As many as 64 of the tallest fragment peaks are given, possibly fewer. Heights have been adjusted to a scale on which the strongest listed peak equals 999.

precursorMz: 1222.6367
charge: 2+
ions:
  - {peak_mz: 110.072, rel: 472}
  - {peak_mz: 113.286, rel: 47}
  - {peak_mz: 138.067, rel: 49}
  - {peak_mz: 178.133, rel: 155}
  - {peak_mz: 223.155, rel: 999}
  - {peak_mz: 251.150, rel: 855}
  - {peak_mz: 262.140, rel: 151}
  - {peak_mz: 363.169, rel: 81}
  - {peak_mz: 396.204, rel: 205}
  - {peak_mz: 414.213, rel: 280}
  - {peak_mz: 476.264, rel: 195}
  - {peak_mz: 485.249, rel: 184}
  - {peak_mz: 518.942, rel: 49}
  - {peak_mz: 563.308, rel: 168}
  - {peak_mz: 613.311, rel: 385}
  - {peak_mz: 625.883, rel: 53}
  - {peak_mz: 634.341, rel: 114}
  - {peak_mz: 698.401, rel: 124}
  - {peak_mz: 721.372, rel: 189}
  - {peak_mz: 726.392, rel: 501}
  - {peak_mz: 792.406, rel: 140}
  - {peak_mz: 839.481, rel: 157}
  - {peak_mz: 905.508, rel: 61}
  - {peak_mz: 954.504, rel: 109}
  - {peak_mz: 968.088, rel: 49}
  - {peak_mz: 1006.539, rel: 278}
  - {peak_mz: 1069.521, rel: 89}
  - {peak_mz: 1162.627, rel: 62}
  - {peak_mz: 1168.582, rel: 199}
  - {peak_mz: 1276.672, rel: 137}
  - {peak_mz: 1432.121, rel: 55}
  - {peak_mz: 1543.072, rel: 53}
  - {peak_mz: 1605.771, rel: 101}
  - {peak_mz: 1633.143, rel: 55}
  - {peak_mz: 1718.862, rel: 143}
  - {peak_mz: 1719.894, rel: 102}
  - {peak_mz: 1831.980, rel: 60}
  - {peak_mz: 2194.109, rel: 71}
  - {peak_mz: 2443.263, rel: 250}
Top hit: HIYAQIIDDVNGVTLASASTLDK, probability 99%
Theoretical neutral mass: 2443.2595 Da
Precursor mass error: -0.3 ppm
Matched intensity: 88%
Backbone bonds with an ion: 18 of 22
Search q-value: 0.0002
Protein: Large ribosomal subunit protein uL18 (rplR, P46899)
Location: 39-61
Taxon: Bacillus subtilis
Precursor neutral mass: 2443.259 Da
Assignments: 110.072 [imm(H)] | 223.155 [a2] | 251.150 [b2] | 262.140 [y2] | 363.169 [YAQ internal] | 396.204 [b3-18] | 414.213 [b3] | 476.264 [y4] | 485.249 [b4] | 563.308 [y5] | 613.311 [b5] | 634.341 [y6] | 698.401 [a6] | 721.372 [y7] | 726.392 [b6] | 792.406 [y8] | 839.481 [b7] | 905.508 [y9] | 954.504 [b8] | 1006.539 [y10] | 1069.521 [b9] | 1162.627 [y12] | 1168.582 [b10] | 1276.672 [y13] | 1605.771 [y16] | 1718.862 [y17] | 1831.980 [y18] | 2194.109 [y21]

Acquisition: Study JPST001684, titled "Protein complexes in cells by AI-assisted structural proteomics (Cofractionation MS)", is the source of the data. Organism: Bacillus subtilis subsp. subtilis str. 168. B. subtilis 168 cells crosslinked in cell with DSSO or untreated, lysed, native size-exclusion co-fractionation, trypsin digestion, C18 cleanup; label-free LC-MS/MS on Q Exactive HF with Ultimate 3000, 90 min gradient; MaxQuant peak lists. Recorded for this sample: strain: 168. enzyme=trypsin.